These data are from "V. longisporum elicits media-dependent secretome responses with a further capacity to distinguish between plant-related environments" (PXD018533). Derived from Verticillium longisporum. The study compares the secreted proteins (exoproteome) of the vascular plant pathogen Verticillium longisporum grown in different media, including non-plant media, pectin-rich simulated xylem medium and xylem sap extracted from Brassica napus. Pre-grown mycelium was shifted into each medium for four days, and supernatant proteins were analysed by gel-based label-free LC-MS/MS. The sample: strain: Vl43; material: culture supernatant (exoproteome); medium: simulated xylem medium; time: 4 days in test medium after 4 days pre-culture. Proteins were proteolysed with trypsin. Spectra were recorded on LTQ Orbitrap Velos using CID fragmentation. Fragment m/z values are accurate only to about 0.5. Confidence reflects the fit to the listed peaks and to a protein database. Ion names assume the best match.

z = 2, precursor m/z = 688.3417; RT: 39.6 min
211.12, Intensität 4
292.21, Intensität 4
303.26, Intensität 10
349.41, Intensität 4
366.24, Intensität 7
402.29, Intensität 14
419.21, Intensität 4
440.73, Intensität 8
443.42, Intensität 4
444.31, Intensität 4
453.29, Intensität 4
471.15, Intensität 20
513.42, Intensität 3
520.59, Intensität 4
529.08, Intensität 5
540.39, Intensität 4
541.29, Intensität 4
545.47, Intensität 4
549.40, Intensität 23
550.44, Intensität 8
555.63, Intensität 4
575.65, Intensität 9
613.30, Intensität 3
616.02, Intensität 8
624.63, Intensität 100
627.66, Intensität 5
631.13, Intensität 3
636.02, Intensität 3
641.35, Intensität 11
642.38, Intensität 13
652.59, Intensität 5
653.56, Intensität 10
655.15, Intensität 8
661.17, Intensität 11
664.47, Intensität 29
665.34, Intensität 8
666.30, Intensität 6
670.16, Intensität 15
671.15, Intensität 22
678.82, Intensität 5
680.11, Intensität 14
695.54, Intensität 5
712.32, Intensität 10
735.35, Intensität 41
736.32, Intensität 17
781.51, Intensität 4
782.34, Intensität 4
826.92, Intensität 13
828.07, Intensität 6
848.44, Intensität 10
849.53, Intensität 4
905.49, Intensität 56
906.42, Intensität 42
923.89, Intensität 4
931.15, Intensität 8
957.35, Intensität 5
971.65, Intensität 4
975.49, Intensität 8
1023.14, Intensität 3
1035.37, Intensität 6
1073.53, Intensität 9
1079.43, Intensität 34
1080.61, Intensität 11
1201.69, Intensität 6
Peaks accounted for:
m/z 303.26: y2 +QR
m/z 402.29: y3 +V
m/z 549.40: y4 +F
m/z 664.47: y5 +D
m/z 735.35: y6 +A
m/z 848.44: y7 +L
m/z 905.49: y8 +G
m/z 1079.43: y9 +C(pam)
m/z 540.39: y9^2+
m/z 575.65: y10^2+ +A
m/z 624.63: y11^2+ +P
m/z 471.15: b5
m/z 641.35: b7 +GL
m/z 712.32: b8 +A
m/z 1073.53: b11 +DFV
m/z 1201.69: b12 +Q
m/z 613.30: a7
m/z 680.11: precursor-NH3^2+
m/z 550.44: y4 13C
m/z 665.34: y5 13C
m/z 736.32: y6 13C
m/z 849.53: y7 13C
m/z 1080.61: y9 13C
Peptide: AGPAC(pam)GLADFVQR (fairly confident)
PTMs: propionamide on C5 | Chemical formula: C59H94N18O18S | Backbone bonds with an ion: 11 of 12 | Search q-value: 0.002 | Precursor neutral mass: 1374.669 Da | Stretches of unproven order: A1-G2